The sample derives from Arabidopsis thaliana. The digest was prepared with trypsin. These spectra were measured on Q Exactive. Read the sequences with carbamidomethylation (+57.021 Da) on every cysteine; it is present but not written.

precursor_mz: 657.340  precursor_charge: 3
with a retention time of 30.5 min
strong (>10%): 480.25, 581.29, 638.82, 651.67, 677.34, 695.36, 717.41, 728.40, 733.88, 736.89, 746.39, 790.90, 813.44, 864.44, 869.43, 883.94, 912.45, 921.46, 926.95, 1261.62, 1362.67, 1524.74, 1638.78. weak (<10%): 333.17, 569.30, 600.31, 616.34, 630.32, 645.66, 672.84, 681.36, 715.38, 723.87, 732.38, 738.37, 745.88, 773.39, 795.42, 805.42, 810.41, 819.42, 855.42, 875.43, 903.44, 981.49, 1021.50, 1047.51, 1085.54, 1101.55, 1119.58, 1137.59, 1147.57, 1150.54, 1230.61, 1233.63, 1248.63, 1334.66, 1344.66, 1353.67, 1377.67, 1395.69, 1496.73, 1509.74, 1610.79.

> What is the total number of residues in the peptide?
17 residues in total.

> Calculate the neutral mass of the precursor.
Neutral mass: 1968.998 Da; formula: (m/z − 1.00728) × 3.

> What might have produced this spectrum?
KNFNITDRGETITFEGK
Conf.: near certain

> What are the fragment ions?
333.17 is y(3); 480.25 is y(4); 569.30 is y(10)^2+; 581.29 is y(5); 600.31 is b(5)-NH3; 638.82 is b(11)^2+; 651.67 is precursor-NH3^3+; 677.34 is y(12)^2+; 695.36 is b(12)^2+; 733.88 is y(13)^2+; 736.89 is b(13)-H2O^2+; 745.88 is b(13)^2+; 746.39 is b(13)^2+ isotope; 790.90 is y(14)^2+; 795.42 is y(7); 810.41 is b(14)-H2O^2+; 819.42 is b(14)^2+; 855.42 is y(15)-H2O^2+; 864.44 is y(15)^2+; 875.43 is b(15)-NH3^2+; 883.94 is b(15)^2+; 903.44 is b(16)-H2O^2+; 912.45 is b(16)^2+; 921.46 is y(16)^2+; 981.49 is y(9); 1119.58 is y(10)-H2O; 1137.59 is y(10); 1353.67 is y(12)

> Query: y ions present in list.
y3, y4, y5, y7, y9, y10, y12, y13, y14, y15 and y16.

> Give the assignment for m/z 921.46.
Assignment for m/z 921.46: y(16)^2+, i.e. the last 16 residues (NFNITDRGETITFEGK), charge 2+.

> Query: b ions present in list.
b11, b12, b13, b14, b15 and b16.

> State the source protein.
Protein COFACTOR ASSEMBLY OF COMPLEX C SUBUNIT B CCB1, chloroplastic (CCB1, Q9LSE4), residues 141 to 157 (other genes whose proteins hold it: 2).